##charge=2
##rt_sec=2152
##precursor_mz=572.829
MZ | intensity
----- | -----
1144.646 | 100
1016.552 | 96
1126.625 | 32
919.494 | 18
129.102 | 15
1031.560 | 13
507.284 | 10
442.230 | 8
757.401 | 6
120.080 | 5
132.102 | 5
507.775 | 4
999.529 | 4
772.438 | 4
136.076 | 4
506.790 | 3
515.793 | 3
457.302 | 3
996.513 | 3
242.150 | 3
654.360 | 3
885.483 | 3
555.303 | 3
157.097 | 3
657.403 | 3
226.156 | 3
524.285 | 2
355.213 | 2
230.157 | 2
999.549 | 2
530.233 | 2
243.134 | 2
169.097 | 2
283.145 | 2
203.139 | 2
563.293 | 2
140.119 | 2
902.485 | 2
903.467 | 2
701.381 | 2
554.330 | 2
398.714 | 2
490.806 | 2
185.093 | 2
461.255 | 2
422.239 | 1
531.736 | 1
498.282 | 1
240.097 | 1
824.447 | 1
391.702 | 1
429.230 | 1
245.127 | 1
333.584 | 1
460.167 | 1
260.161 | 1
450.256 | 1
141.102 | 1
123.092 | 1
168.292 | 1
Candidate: KPFDRLQQL
ID confidence: firm, 99%
Molecular formula: C52H85N15O14
Cleavages seen: 6 of 8
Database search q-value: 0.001
Precursor neutral mass: 1143.643 Da
Order taken from the database: R5-Q7
Matched peaks:
- 1144.646: precursor
- 1016.552: y8
- 919.494: y7
- 507.284: b8++
- 757.401: PFDRLQ internal
- 120.080: imm F
- 132.102: y1
- 999.529: y8-NH3
- 772.438: y6
- 996.513: b8-NH3
- 242.150: y2-H2O
- 885.483: b7
- 657.403: y5
- 226.156: b2
- 355.213: b3-H2O
- 243.134: y2-NH3
- 902.485: y7-NH3
- 498.282: b8-H2O++
- 260.161: y2

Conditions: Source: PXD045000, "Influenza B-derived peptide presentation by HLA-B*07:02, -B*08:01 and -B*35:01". Sample origin: Homo sapiens. Sample details: strain: C1R.B*07:02; material: B-lymphoblastoid cells; genotype: transfected with HLA-B*07:02; treatment: uninfected; extract: HLA class I peptides immunopurified with W6/32 antibody; fraction: pool 7. The samples were not digested with a protease. Instrument | Q Exactive.